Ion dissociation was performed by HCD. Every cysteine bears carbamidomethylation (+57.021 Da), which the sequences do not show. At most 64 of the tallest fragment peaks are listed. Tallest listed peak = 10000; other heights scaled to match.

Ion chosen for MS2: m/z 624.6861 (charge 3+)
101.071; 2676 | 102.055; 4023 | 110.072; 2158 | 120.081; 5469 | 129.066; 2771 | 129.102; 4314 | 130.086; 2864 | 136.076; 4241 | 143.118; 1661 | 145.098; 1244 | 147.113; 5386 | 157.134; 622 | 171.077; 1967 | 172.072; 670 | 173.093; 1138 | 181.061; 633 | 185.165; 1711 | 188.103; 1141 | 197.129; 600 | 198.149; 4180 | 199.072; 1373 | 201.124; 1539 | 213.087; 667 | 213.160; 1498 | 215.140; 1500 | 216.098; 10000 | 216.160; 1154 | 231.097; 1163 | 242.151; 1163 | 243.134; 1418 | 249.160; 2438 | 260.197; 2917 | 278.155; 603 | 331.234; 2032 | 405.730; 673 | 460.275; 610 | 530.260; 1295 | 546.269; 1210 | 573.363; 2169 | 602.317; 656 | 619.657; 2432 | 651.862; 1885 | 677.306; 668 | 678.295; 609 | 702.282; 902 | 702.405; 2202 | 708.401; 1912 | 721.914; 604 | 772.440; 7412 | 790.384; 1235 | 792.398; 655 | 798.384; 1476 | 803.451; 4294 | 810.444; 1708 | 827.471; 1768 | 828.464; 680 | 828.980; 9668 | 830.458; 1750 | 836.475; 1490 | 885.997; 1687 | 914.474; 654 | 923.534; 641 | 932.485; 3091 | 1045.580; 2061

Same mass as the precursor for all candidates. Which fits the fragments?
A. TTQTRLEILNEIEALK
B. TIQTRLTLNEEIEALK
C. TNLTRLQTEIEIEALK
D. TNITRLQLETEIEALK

Candidate D, TNITRLQLETEIEALK. Matched b and y ion counts: 7 for A, 8 for B, 13 for C and 15 for D.

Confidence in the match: 0.99
Labelled peaks: 216.098 (b2), 828.980 (y14 2+), 772.440 (y13 2+), 147.113 (y1), 129.102 (y1-H2O), 803.451 (y7), 102.055 (E immonium), 932.485 (y8), 260.197 (y2), 130.086 (y1-NH3), 101.071 (Q immonium), 702.405 (y6), 573.363 (y5), 1045.580 (y9), 331.234 (y3), 827.471 (b7), 810.444 (b7-NH3), 885.997 (y15 2+), 215.140 (int(IT)), 243.134 (int(LE)), 199.072 (b2-NH3), 242.151 (int(LQ)), 231.097 (int(ET)), 188.103 (a2), 405.730 (b7-NH3 2+), 213.087 (int(ET-H2O)), 914.474 (y8-H2O), 923.534 (b8-NH3), 460.275 (y4), 721.914 (y12 2+), 197.129 (int(IT-H2O))